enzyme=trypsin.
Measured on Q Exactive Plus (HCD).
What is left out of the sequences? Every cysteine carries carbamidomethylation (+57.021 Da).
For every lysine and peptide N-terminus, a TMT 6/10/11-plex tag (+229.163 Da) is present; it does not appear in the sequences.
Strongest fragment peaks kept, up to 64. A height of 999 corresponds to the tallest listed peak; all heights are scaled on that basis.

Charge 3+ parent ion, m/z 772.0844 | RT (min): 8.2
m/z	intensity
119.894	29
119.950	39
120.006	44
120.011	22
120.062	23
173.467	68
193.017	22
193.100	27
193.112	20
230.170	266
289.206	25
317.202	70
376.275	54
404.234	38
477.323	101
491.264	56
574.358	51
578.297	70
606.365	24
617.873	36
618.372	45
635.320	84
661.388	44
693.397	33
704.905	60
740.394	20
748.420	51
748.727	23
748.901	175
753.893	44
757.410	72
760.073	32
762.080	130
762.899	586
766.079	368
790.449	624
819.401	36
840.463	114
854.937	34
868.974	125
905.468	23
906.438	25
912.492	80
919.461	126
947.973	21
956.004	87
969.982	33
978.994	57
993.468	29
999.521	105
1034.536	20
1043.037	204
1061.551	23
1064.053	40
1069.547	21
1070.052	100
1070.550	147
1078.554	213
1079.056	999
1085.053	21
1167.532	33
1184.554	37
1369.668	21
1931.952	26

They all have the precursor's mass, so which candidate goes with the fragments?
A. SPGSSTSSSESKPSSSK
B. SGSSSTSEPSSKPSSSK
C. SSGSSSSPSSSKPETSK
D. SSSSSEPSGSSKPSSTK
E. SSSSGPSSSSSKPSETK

Option E. The matched b and y ions number 4 for A, 6 for B, 18 for C, 12 for D and 28 for E.

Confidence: 99%
Labelled peaks: 376.275: y1, 477.323: y2, 606.365: y3, 693.397: y4, 790.449: y5, 574.358: y6 2+, 617.873: y7 2+, 661.388: y8 2+, 704.905: y9 2+, 748.420: y10 2+, 840.463: y12 2+, 868.974: y13 2+, 912.492: y14 2+, 956.004: y15 2+, 999.521: y16 2+, 317.202: b1, 404.234: b2, 491.264: b3, 578.297: b4, 635.320: b5, 819.401: b7, 906.438: b8, 993.468: b9, 1167.532: b11, 762.899: b12 2+, 854.937: b14 2+, 919.461: b15 2+, 969.982: b16 2+, 753.893: b12-H2O 2+, 289.206: a1, 766.079: precursor-H2O 3+, 230.170: cleaved tag, 618.372: y7 2+ iso1